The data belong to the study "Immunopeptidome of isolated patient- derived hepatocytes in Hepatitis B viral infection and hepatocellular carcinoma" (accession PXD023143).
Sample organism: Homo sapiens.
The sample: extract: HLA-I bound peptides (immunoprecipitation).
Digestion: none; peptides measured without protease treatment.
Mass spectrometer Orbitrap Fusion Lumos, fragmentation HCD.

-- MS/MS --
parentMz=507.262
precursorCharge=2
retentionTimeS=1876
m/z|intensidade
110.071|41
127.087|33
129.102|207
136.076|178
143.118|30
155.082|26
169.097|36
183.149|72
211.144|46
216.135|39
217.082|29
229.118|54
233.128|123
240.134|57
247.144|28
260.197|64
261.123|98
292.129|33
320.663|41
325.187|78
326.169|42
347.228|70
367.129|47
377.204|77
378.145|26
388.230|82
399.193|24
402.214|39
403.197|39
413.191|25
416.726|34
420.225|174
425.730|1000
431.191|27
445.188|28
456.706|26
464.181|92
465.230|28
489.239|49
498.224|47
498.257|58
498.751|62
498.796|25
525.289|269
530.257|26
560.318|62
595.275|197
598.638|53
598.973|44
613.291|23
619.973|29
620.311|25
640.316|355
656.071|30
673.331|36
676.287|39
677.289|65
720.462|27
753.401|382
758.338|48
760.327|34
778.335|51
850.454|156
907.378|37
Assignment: YPLDHARAA [99%]
Monoisotopic mass: 1012.5090 Da | Intensity explained: 59% | Cleavages seen: 5 of 8 | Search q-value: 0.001 | Observed mass: 1012.509 Da | Residues the ladder does not order: A6-A9
Peak assignments:
  110.071 Imm-H
  136.076 Imm-Y
  183.149 internal-PL-CO
  211.144 internal-PL
  229.118 internal-LD
  233.128 a(2)
  261.123 b(2)
  320.663 y(6)^2+
  326.169 internal-PLD
  377.204 y(7)^2+
  388.230 y(4)
  416.726 y(8)-H2O^2+
  425.730 y(8)^2+
  489.239 b(4)
  498.257 precursor-H2O^2+
  498.751 precursor-NH3^2+
  525.289 y(5)
  640.316 y(6)
  753.401 y(7)
  850.454 y(8)